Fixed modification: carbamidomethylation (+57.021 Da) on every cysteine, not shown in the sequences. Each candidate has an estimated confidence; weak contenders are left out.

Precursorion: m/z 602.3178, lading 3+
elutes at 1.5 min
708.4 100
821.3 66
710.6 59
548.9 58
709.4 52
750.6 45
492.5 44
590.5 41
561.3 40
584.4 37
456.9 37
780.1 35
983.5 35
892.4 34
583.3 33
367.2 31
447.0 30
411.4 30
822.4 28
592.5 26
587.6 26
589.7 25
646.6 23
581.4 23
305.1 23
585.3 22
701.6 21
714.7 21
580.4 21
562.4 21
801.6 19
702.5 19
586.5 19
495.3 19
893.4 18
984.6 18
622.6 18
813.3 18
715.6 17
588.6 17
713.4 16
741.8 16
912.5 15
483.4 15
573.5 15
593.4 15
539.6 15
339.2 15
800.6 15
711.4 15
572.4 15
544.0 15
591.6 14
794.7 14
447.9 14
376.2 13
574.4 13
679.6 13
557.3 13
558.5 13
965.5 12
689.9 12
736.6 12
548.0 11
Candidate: EAAIQVSNVAIFNAATGK isolated at M+1
Confidence: 80%
Close rivals: EAAIQVSNVAIFN(+0.98)AATGK [5%]
Measured neutral mass: 1803.932 Da (M+1 peak)
Peaks accounted for (top candidate): y3 = 305.1; b4-H2O = 367.2; y4 = 376.2; y8++ = 411.4; y9++ or y5 = 447.0; b9++ = 456.9; b10-H2O++ = 483.4; b10++ = 492.5; b11++ = 548.9; y6 = 561.3; b12++ = 622.6; b13++ = 679.6; y7 = 708.4; y7 isotope = 709.4; y14++ = 710.6; b15++ = 750.6; b8 = 813.3; y8 = 821.3; y8 isotope = 822.4; y9 = 892.4; y9 isotope = 893.4; b9 = 912.5; b10-H2O = 965.5; b10 = 983.5; b10 isotope = 984.6

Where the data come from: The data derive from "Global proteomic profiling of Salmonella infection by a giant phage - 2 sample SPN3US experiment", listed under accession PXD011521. Cleavage enzyme: trypsin. The data come from LTQ Orbitrap Velos. Fragment m/z values are accurate only to about 0.5.